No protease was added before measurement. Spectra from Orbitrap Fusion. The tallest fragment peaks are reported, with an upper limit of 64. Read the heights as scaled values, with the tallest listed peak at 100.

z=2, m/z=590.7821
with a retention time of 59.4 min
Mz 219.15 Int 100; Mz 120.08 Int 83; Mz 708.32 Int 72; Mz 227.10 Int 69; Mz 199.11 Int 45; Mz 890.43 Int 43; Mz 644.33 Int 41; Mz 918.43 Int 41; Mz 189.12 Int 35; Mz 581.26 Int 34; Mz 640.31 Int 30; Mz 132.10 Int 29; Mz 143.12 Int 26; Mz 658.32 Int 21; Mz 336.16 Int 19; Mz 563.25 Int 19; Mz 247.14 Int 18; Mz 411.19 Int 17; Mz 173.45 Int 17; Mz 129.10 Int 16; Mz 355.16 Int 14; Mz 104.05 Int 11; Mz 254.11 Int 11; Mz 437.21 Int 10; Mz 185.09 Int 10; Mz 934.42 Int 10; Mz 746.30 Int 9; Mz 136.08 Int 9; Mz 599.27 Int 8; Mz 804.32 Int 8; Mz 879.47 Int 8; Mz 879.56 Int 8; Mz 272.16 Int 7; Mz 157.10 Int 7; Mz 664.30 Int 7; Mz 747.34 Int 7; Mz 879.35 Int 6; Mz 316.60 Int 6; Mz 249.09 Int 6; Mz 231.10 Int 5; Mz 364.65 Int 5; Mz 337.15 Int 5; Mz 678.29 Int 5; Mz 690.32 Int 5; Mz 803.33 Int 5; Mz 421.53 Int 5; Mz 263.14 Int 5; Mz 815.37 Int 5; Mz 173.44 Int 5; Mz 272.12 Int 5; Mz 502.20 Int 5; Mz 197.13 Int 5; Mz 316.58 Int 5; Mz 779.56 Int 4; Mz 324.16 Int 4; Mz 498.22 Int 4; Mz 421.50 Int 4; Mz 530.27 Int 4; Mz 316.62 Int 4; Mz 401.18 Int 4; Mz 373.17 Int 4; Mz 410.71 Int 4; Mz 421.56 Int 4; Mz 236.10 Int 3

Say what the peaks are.
132.10: y1
189.12: y2
336.16: y3
437.21: y4
708.32: y7
934.42: y9
247.14: b2
272.16: y3-CH4SO
644.33: y7-CH4SO
690.32: y7-H2O
219.15: a2
254.11: int. PSS-H2O
272.12: int. PSS
324.16: int. PEP
373.17: int. PSST
411.19: int. PEPS
498.22: int. PEPSS
599.27: int. PEPSST
104.05: immonium M
120.08: immonium F

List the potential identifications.
FVPEPSSTM(+15.99)GL (0.99)

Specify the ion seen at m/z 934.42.
Ion: y9. m/z: 934.42. Corresponds to the last 9 residues (PEPSSTMGL), charge 1+.

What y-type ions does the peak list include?
y1, y2, y3, y4, y7 and y9.

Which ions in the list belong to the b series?
b2.

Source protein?
Myocardin-related transcription factor A (MRTFA, Q969V6), residues 868 to 878.